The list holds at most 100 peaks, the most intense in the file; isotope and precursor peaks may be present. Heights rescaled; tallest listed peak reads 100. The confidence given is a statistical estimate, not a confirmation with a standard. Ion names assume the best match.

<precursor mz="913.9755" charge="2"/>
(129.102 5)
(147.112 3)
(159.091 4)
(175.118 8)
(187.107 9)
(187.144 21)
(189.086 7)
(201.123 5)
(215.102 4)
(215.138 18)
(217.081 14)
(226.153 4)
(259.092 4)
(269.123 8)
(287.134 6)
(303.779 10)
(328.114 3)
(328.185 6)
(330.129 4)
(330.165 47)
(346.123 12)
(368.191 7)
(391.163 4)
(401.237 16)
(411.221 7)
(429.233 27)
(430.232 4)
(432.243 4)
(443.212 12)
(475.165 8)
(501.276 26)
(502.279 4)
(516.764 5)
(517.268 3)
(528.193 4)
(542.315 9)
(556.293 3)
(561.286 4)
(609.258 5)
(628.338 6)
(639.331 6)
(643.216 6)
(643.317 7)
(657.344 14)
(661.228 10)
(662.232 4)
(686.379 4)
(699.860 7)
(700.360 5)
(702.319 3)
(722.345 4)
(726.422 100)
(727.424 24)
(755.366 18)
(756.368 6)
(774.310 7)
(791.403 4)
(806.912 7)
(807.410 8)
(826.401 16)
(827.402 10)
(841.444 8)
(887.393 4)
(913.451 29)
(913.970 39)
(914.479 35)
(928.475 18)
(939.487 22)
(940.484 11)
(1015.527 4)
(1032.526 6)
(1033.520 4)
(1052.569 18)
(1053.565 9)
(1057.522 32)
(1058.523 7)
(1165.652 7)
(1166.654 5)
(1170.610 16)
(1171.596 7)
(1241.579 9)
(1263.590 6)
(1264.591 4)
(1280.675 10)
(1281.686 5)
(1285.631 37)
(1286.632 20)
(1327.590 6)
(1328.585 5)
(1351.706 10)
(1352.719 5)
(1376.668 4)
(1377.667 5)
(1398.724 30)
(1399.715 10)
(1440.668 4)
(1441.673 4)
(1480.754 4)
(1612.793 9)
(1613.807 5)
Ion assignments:
- 175.118: y1+ +R
- 501.276: y4+ +PQT
- 726.422: y6+ +PK
- 841.444: y7+ +D
- 928.475: y8+ +S
- 1057.522: y9+ +E
- 1170.610: y10+ +I
- 1285.631: y11+ +D
- 643.317: y11++
- 1398.724: y12+ +I
- 699.860: y12++
- 1612.793: y14+ +DV
- 806.912: y14++
- 215.138: b2+ +TI
- 330.165: b3+ +D
- 429.233: b4+ +V
- 542.315: b5+ +I
- 657.344: b6+ +D
- 1480.754: y13-NH3+
- 411.221: b4-H2O+
- 639.331: b6-H2O+
- 187.144: a2+
- 401.237: a4+
- 913.970: precursor++
- 187.107: int. DV-CO
- 189.086: int. ES-CO
- 215.102: int. DV
- 217.081: int. ES
- 226.153: int. PK
- 328.185: int. IDV
- 443.212: int. DVID
- 430.232: b4+ isotope
- 502.279: y4+ isotope
- 700.360: y12++ isotope
- 727.424: y6+ isotope
- 807.410: y14++ isotope
- 914.479: precursor++ isotope
- 1058.523: y9+ isotope
- 1286.632: y11+ isotope
- 1399.715: y12+ isotope
- 1613.807: y14+ isotope
Top hit: TIDVIDIESDPKPQTR (0.99)
Mods: none; Elemental formula: C78H131N21O29; Theoretical neutral mass: 1825.9422 Da; Error: -3.1 ppm; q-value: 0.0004; From protein: Antho-RFamide neuropeptides type 2-like isoform X1 (LOC116295815, A0A6P8I4A8); Location: 371-386; Neutral mass: 1825.936 Da; Order not shown by the fragments: T1-I2, P11-K12, P13-T15

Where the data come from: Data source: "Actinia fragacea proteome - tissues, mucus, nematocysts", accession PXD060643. The analysed material came from Actinia fragacea. Recorded for this sample: extract: SDT buffer protein extract, trypsin digest. Proteins were subjected to digestion with trypsin. Which instrument and fragmentation? Q Exactive HF and HCD.